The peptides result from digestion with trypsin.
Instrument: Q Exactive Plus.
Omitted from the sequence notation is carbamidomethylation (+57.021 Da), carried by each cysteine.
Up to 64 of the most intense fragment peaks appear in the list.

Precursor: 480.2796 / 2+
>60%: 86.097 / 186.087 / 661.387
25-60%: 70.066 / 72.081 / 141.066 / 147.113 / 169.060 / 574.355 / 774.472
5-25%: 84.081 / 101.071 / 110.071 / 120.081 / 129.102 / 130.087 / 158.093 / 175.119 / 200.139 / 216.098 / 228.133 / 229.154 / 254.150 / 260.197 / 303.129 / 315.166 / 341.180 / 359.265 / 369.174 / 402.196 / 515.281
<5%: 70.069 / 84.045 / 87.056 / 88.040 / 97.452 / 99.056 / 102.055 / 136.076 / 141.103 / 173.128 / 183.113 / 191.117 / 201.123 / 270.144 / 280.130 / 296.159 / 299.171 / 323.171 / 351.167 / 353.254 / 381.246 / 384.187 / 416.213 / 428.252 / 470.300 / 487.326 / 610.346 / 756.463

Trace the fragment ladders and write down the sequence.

With m/z 480.2796 and charge 2+, the precursor has a neutral mass of 958.545 Da.

y series, reading in from the C-terminus, initial value water plus a proton (19.018):
y1 147.113: +128.095 = K
y2 260.197: +113.084 = L/I
y3 359.265: +99.068 = V
y4 487.326: +128.061 = Q
y5 574.355: +87.029 = S
y6 661.387: +87.032 = S
y7 774.472: +113.085 = L/I
Step from the final y ion to the whole peptide (MH+): 185.08 = a gap, perhaps A + N, or G + Q

Start at 1.007 (a proton) and follow the b series from the N-terminus:
b2 186.087: +185.080 = a gap, perhaps A + N, or G + Q
b3 299.171: +113.084 = L/I

So far the sequence reads [185.080 Da]LSSQVLK, with masses in place of the unread parts. Each L may be isoleucine.

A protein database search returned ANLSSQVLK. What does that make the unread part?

AN weighs 185.080, for the gap of 185.080.
The peptide's calculated mass is 958.545 Da.

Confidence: high
Peak labels: 72.081 is immonium V, 84.045 is immonium Q-NH3, 84.081 is immonium K-NH3, 86.097 is immonium L/I, 87.056 is immonium N, 101.071 is immonium Q, 129.102 is y1-H2O, 130.087 is y1-NH3, 147.113 is y1, 158.093 is a2, 169.060 is b2-NH3, 173.128 is int. LS-CO, 183.113 is int. LS-H2O, 186.087 is b2, 200.139 is int. NL-CO, 201.123 is int. LS, 216.098 is int. SQ, 228.133 is int. NL, 260.197 is y2, 299.171 is b3, 303.129 is int. SSQ, 315.166 is int. NLS, 359.265 is y3, 369.174 is b4-NH3, 402.196 is int. NLSS, 416.213 is int. LSSQ, 428.252 is int. SQVL, 470.300 is y4-NH3, 487.326 is y4, 574.355 is y5, 661.387 is y6, 756.463 is y7-H2O, 774.472 is y7